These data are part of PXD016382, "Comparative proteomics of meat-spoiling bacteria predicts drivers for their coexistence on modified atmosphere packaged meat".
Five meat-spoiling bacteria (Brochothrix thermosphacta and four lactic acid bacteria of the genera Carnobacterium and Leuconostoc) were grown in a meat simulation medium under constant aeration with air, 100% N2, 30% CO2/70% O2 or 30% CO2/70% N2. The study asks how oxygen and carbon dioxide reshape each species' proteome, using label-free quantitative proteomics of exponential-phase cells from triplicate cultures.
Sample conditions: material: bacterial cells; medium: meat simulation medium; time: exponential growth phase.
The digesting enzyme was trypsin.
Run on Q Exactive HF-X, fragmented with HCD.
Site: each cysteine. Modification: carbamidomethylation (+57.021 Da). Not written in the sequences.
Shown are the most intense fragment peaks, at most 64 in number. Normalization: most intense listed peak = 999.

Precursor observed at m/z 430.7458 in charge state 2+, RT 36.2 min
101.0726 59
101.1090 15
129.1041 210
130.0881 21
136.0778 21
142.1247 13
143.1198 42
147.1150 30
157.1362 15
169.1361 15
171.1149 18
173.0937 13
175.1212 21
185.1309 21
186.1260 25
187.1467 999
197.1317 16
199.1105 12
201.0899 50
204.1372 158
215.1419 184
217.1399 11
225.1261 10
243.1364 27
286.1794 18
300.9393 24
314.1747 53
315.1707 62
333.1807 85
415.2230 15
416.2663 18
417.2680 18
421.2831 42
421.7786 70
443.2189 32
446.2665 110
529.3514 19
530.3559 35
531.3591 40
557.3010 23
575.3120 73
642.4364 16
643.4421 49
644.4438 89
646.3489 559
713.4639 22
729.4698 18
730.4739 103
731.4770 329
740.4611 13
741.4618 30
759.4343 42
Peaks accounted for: 147.1150 [y1 +K]; 204.1372 [y2 +G]; 333.1807 [y3 +E]; 446.2665 [y4 +L]; 575.3120 [y5 +E]; 646.3489 [y6 +A]; 759.4343 [y7 +L]; 215.1419 [b2 +TL]; 286.1794 [b3 +A]; 415.2230 [b4 +E]; 129.1041 [y1-H2O]; 130.0881 [y1-NH3]; 186.1260 [y2-H2O]; 315.1707 [y3-H2O]; 557.3010 [y5-H2O]; 197.1317 [b2-H2O]; 187.1467 [a2]; 157.1362 [internal LA-CO]; 173.0937 [internal AE-CO]; 185.1309 [internal LA]; 201.0899 [internal AE]; 225.1261 [internal EL-H2O]; 243.1364 [internal EL]; 314.1747 [internal LAE]; 443.2189 [internal AELE]; 101.1090 [K immonium]
Top hit: TLAELEGK (very high, 99%)
Modifications: none; Elemental formula: C37H65N9O14; Monoisotopic mass: 859.4651 Da; Share of listed intensity explained: 71%; Bonds covered: 7 of 7; Protein: Chaperone protein DnaK (dnaK, A0AAW9JWT8); Position in protein: 520-527; Observed mass: 859.477 Da; Order not shown by the fragments: none